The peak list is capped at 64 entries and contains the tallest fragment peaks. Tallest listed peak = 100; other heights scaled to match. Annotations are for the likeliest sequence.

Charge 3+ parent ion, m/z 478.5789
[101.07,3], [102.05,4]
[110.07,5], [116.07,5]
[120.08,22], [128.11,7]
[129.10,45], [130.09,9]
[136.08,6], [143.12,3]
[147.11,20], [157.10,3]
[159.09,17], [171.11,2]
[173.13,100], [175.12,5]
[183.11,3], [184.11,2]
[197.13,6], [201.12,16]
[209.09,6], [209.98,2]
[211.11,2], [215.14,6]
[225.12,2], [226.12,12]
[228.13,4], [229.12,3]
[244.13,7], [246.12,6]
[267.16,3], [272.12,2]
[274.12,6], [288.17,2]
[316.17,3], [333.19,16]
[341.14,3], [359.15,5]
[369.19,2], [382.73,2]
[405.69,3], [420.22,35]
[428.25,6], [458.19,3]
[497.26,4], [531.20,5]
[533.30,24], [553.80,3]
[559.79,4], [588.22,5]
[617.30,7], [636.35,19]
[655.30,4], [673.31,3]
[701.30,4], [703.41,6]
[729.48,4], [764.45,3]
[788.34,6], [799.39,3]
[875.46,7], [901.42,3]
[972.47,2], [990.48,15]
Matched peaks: y1 at 147.11; y2 at 333.19; y3 at 420.22; y4 at 533.30; y4 2+ at 267.16; y6 at 703.41; y8 at 875.46; y9 at 990.48; y10 2+ at 559.79; y11 2+ at 617.30; b2 at 201.12; b8 at 788.34; b9 at 901.42; y1-H2O at 129.10; y1-NH3 at 130.09; y2-NH3 at 316.17; y9-H2O at 972.47; b2-H2O at 183.11; a2 at 173.13; int. GL-CO at 143.12; int. GL at 171.11; int. ID at 229.12; int. DK at 244.13; int. SW-CO at 246.12; int. SW at 274.12; int. DKD at 359.15; imm. W at 159.09
Leading candidate: SIDKDGDGLISWK (confidence 99%)
Modifications: none | Elemental formula: C63H100N16O22 | Calculated monoisotopic mass: 1432.7198 Da | Error: -3.4 ppm | Intensity explained: 68% | Bonds covered: 10 of 12 | Order not shown by the fragments: S1-I2, G6-D7

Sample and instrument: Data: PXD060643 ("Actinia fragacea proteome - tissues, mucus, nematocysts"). Sample: Actinia fragacea. Recorded for this sample: extract: SDT buffer protein extract, trypsin digest. enzyme=trypsin. The instrument was Q Exactive HF, and the fragmentation method was HCD.